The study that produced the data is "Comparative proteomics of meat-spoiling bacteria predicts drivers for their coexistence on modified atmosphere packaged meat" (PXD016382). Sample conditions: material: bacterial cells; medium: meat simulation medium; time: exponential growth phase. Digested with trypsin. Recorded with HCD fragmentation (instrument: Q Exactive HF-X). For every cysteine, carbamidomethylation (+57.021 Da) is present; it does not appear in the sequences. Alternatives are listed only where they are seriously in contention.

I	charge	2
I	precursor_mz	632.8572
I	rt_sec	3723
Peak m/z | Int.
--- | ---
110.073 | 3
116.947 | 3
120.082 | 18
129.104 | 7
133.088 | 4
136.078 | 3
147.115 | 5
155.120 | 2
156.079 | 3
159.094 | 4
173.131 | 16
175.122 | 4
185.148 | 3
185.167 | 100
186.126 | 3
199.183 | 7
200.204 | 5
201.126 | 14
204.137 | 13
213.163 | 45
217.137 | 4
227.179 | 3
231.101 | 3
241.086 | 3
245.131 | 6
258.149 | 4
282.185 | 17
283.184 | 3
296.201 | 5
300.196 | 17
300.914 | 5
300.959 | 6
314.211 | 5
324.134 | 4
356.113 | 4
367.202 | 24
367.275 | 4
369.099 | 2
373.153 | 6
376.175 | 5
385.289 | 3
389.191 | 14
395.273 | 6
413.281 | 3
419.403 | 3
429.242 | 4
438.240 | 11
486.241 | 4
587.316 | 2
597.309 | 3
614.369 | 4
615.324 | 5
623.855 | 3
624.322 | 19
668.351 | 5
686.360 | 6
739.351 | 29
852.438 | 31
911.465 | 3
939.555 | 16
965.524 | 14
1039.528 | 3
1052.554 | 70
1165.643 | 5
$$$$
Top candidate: VLSLLDWAYGK
Probability: 99%
Mods: none | Chemical formula: C61H93N13O16 | Calculated mass: 1263.6863 Da | Backbone bonds with an ion: 10 of 10 | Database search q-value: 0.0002 | Organism: Carnobacterium maltaromaticum | Measured neutral mass: 1263.700 Da | Order not fixed by the main ion series: none
Assignments: 129.104 (y1-18), 136.078 (immonium Y), 147.115 (y1), 159.094 (immonium W), 173.131 (LS-28 internal), 185.167 (a2), 186.126 (y2-18), 199.183 (LL-28 internal), 201.126 (LS internal), 204.137 (y2), 213.163 (b2), 227.179 (LL internal), 282.185 (b3-18), 296.201 (LSL-18 internal), 300.196 (b3), 314.211 (LSL internal), 367.202 (y3), 373.153 (DWA internal), 385.289 (a4), 395.273 (b4-18), 413.281 (b4), 429.242 (SLLD internal), 438.240 (y4), 486.241 (LDWA internal), 623.855 (precursor-18^2+), 624.322 (y5), 739.351 (y6), 852.438 (y7), 965.524 (y8), 1052.554 (y9), 1165.643 (y10)